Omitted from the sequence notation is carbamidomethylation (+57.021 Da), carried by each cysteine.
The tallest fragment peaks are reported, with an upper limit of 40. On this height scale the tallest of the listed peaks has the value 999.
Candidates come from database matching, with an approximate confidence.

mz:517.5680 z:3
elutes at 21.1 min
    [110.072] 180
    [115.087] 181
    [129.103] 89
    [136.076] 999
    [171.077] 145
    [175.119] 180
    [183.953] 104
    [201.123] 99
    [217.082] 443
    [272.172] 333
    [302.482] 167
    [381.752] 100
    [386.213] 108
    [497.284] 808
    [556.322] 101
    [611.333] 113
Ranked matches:
* TDVEM[Oxidation]ANYNPQPR | 90%
Chemical formula: C64H99N19O24S
Calculated monoisotopic mass: 1549.6831 Da
Mass error: -0.6 ppm
Backbone bonds with an ion: 5 of 12
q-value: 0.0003
Residues whose order the peaks leave open: T1-D2, V3-Y8, P10-Q11
Fragment annotation: 136.08 imm(Y), 497.28 y4, 217.08 b2, 272.17 y2, 175.12 y1, 611.33 y5

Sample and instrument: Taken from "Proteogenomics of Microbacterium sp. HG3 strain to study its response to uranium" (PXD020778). Taxonomy: Microbacterium sp. The sample: strain: HG3. The digest was prepared with trypsin. These spectra were measured on Q Exactive HF.